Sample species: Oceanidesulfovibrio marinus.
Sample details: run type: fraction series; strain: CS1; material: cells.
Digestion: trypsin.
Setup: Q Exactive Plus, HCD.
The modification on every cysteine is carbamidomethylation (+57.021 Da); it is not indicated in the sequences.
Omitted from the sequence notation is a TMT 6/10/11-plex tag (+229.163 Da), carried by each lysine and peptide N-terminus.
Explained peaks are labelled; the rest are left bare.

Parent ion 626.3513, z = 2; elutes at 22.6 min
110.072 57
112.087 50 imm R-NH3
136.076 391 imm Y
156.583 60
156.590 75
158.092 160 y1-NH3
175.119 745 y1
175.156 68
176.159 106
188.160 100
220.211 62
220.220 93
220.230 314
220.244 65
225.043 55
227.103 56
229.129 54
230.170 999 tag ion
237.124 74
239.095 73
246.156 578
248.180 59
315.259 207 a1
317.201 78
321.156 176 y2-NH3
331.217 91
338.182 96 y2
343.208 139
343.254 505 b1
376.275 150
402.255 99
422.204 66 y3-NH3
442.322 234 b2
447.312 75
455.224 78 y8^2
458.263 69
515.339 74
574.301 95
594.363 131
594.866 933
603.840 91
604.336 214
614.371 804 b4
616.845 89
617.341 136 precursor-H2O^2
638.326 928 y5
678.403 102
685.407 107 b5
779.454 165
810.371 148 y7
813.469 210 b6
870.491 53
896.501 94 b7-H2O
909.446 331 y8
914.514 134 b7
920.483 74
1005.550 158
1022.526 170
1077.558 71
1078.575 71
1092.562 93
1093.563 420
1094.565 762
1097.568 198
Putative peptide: LVGDAQTYR - confident, 99%
Molecular formula: C52[13C]4H91N14[15N]O17; Calculated monoisotopic mass: 1250.6822 Da; Bonds covered: 7 of 8; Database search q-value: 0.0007; Measured neutral mass: 1250.688 Da